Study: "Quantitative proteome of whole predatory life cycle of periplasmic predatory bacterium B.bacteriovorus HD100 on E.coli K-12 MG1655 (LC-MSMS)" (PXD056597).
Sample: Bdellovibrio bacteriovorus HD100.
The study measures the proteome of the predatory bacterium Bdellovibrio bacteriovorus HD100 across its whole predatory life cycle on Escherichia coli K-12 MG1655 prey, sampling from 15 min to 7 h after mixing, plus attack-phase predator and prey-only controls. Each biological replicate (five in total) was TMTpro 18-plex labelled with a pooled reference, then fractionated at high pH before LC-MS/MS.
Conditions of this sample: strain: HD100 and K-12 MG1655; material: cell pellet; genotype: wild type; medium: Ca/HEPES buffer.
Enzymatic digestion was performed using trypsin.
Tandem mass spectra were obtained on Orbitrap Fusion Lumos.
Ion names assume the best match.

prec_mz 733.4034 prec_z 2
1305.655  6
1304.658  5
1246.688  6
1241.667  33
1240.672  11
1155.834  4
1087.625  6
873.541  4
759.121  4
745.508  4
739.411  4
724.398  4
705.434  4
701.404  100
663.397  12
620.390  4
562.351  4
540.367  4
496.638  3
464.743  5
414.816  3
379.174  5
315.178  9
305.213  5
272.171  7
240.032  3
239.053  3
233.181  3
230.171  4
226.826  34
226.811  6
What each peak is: 305.213 (whole tag) | 315.178 (y3-CH4SO) | 379.174 (y3) | 562.351 (b3) | 663.397 (b4) | 701.404 (prec-CH4SO²⁺) | 724.398 (prec-H2O²⁺) | 739.411 (y7-CH4SO) | 873.541 (b6) | 1087.625 (b8)
Assignment: [TMTpro]-GTVTPIVDM[Oxidation]GR 90%
Formula: C56[13C]7H109N15[15N]2O20S; Theoretical neutral mass: 1464.7931 Da; Mass error: -0.6 ppm; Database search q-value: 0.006; Taxon: Bdellovibrio bacteriovorus